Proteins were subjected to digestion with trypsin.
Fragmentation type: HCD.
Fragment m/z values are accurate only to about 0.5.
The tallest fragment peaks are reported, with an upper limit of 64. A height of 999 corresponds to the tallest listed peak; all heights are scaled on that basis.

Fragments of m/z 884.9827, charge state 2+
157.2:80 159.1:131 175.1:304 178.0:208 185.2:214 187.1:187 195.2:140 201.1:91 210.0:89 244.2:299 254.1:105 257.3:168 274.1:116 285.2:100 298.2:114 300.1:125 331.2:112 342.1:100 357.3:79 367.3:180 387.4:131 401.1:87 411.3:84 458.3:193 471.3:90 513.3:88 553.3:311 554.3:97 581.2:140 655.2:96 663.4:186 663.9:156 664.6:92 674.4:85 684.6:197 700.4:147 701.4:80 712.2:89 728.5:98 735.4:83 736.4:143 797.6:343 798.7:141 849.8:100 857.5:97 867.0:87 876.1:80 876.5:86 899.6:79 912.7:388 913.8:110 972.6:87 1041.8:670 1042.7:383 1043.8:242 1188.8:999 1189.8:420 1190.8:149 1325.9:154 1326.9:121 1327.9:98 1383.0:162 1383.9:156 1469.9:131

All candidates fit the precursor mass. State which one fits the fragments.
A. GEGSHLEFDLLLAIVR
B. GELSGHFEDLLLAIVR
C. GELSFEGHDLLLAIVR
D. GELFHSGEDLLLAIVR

Option B: GELSGHFEDLLLAIVR. Matched b and y ions by option: 15 for A, 20 for B, 16 for C and 16 for D.

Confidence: almost certain, 99%
Fragment annotation: y10 = 1188.8, y9 = 1041.8, y10 isotope = 1189.8, y8 = 912.7, y9 isotope = 1042.7, y7 = 797.6, a6 or y5-H2O = 553.3, y1 = 175.1, y6 = 684.6, y4 = 458.3, b2 = 187.1, y11^2 = 663.4, y2-NH3 = 257.3, y12 = 1383.0, y12 isotope = 1383.9, y11 = 1325.9, a7 = 700.4, y7 isotope = 798.7, b6 = 581.2, a2 = 159.1, y13 = 1469.9, y3 or b4 = 387.4, b3 = 300.1, y11 isotope = 1326.9, y2 = 274.1, y8 isotope = 913.8, b7 = 728.5, b8 = 857.5, b9 = 972.6, y1-H2O = 157.2, parent-H2O^2 = 876.1